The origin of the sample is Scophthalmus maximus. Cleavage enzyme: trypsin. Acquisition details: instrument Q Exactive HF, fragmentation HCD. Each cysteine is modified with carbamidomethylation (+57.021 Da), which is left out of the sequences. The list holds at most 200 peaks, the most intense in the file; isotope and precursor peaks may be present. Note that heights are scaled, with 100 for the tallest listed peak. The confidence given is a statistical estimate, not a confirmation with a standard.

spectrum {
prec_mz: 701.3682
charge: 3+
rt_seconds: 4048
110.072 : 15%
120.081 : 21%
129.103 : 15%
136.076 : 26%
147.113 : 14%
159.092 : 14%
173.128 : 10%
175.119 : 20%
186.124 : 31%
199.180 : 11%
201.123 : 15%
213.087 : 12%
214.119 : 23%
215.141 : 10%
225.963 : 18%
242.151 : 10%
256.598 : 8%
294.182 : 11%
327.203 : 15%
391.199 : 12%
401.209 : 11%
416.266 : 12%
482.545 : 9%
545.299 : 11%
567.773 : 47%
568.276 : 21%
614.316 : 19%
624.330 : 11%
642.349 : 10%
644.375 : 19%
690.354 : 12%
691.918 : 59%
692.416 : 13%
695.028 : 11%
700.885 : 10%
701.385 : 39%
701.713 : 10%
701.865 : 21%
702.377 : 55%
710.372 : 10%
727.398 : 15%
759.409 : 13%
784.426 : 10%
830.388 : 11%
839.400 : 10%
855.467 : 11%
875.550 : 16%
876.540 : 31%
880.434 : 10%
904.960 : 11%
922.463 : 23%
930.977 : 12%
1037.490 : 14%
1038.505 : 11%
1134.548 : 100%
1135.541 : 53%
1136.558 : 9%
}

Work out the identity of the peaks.
1134.548 y10, 1135.541 y10 13C, 567.773 y10^2+, 186.124 a2, 136.076 imm(Y), 922.463 y8, 214.119 b2, 568.276 y10^2+ 13C, 175.119 y1, 614.316 b6, 644.375 y6, 727.398 b7, 327.203 b3, 1037.490 y9, 759.409 y7, 416.266 y4, 213.087 int(PD), 545.299 y5, 624.330 y11^2+, 855.467 b8, 215.141 int(IT), 242.151 int(LQ), 710.372 b7-NH3

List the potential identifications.
NVITADLQIPDYDVEAGLR
Confidence in the match: high
Runners-up: none found